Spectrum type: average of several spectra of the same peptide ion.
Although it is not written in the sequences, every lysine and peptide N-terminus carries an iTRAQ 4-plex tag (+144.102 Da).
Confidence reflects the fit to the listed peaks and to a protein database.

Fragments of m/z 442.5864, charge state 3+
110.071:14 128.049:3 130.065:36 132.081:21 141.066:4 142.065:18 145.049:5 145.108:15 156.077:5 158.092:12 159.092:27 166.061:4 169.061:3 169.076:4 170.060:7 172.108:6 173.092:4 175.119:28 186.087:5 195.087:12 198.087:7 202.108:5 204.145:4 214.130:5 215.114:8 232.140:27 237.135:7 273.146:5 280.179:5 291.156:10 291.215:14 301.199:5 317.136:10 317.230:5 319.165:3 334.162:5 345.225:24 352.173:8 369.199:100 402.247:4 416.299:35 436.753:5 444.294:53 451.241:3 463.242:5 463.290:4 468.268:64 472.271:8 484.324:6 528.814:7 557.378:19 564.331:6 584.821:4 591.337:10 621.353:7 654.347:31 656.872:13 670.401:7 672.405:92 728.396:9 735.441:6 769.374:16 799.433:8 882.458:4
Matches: {"SLVLDWVHGR": 0.99}
Mods: only the fixed ones | Calculated mass: 1324.7374 Da | Bonds covered: 8 of 9 | Residues the ladder does not order: H8-G9
Ion assignments:
- 110.071: immonium H
- 145.108: cleaved tag
- 158.092: y1-NH3
- 159.092: immonium W
- 175.119: y1
- 195.087: int. HG
- 204.145: a1
- 214.130: y2-H2O
- 215.114: y2-NH3
- 232.140: b1
- 237.135: int. VH
- 317.230: a2
- 319.165: y5-NH3++
- 345.225: b2
- 352.173: y3-NH3
- 369.199: y3
- 416.299: a3
- 444.294: b3
- 451.241: y4-NH3
- 468.268: y4
- 557.378: b4
- 654.347: y5
- 672.405: b5
- 769.374: y6
- 882.458: y7

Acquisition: Source species: Plasmodium falciparum. Method used for fragmentation: HCD.